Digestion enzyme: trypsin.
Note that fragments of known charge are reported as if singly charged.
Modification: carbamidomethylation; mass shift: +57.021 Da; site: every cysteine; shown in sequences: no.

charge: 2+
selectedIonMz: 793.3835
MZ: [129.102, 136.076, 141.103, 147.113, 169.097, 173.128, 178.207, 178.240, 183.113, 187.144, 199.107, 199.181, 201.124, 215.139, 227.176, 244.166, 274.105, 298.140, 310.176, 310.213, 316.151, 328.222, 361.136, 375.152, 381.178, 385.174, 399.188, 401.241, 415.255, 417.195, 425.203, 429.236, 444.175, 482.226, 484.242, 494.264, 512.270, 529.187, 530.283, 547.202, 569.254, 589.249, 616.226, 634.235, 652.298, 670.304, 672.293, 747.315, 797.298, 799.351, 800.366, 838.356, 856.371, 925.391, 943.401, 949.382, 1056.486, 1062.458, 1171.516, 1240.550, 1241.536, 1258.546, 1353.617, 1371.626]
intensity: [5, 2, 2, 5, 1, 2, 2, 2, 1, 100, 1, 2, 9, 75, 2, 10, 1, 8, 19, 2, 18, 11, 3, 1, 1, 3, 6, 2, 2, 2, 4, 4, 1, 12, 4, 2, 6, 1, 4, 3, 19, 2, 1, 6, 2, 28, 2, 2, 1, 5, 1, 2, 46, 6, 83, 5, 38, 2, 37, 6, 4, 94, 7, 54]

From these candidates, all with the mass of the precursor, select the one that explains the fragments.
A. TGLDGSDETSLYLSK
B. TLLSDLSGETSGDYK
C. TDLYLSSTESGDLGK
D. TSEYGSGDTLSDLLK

Best fit: B

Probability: 99%
Assignments: y1-H2O at 129.102, imm(Y) at 136.076, y1 at 147.113, int(LS-CO) at 173.128, int(LS-H2O) at 183.113, a2 at 187.144, int(LL-CO) at 199.181, int(LS) at 201.124, b2 at 215.139, int(LL) at 227.176, int(SGE) at 274.105, int(LSD-H2O) at 298.140, y2 at 310.176, b3-H2O at 310.213, int(LSD) at 316.151, b3 at 328.222, int(TSGD) at 361.136, int(SGET) at 375.152, b4 at 415.255, y3 at 425.203, int(LLSD) at 429.236, y4 at 482.226, b5-H2O at 512.270, b5 at 530.283, y5 at 569.254, y6-H2O at 652.298, y6 at 670.304, y7 at 799.351, y8-H2O at 838.356, y8 at 856.371, y9-H2O at 925.391, y9 at 943.401, y10 at 1056.486, y11 at 1171.516, y12 at 1258.546, y13-H2O at 1353.617, y13 at 1371.626